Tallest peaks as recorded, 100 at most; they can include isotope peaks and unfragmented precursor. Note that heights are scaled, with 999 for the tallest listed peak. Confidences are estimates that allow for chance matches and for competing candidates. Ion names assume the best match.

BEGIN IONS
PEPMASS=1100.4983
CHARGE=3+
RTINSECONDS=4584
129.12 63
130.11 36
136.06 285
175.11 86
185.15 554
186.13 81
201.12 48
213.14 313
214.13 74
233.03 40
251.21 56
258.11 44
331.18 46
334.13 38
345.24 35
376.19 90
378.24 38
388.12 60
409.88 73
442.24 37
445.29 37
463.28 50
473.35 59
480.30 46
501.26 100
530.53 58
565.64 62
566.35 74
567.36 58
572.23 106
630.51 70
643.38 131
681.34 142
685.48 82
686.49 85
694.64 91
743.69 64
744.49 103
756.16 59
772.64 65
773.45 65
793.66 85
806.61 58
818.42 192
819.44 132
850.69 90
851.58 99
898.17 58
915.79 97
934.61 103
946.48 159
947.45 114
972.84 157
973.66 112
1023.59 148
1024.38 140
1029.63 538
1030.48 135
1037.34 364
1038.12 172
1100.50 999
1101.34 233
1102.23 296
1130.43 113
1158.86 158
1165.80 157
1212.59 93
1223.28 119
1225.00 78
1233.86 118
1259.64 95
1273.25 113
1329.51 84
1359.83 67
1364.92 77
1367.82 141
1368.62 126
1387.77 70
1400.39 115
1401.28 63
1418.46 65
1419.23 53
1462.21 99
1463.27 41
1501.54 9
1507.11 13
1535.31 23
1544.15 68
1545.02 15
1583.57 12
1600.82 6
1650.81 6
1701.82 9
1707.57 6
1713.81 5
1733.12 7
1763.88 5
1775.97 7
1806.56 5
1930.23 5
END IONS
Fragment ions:
- 175.11: y1
- 480.30: y4
- 681.34: y6
- 818.42: y7
- 409.88: y7(2+)
- 946.48: y8
- 530.53: y9(2+)
- 1130.43: y10
- 1259.64: y11
- 630.51: y11(2+)
- 1387.77: y12
- 694.64: y12(2+)
- 793.66: y14(2+)
- 915.79: y16(2+)
- 972.84: y17(2+)
- 1037.34: y18(2+)
- 1165.80: y20(2+)
- 1544.15: y27(2+)
- 213.14: b2
- 376.19: b3
- 463.28: b4
- 334.13: b6(2+)
- 1359.83: y24-H2O(2+)
- 1535.31: y27-H2O(2+)
- 445.29: b4-H2O
- 185.15: a2
- 136.06: imm. Y
- 947.45: y8 M+1
Candidates:
- LVYSTCSLCQEENEDVVQEALQHNSGTFR: high, 99%
Elemental formula: C138H215N39O51S2; Calculated mass: 3298.4871 Da; Precursor mass error: -4.2 ppm; Bonds covered: 18 of 28; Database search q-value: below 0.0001; Residues the ladder does not order: L1-V2, T5-C6, S7-C9, Q10-E11, E14-D15, N24-S25, G26-F28

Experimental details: The sample was prepared from Mus musculus. Nuclear extracts, anti-FLAG M2 magnetic bead IP, on-bead trypsin/LysC digestion, C18 StageTip desalting; nano-LC on 50 cm C18 column, 100 min gradient, Orbitrap Fusion with HCD fragmentation and ion trap MS2; label-free quantification. Sample details: strain: TX1072 female embryonic stem cell line or derived clone; material: embryonic stem cell nuclear extract; extract: anti-FLAG immunoprecipitation, on-bead digest. The peptides result from digestion with trypsin. MS/MS on Orbitrap Fusion, fragmentation by HCD. Expect fragment mass errors of up to 0.5 m/z.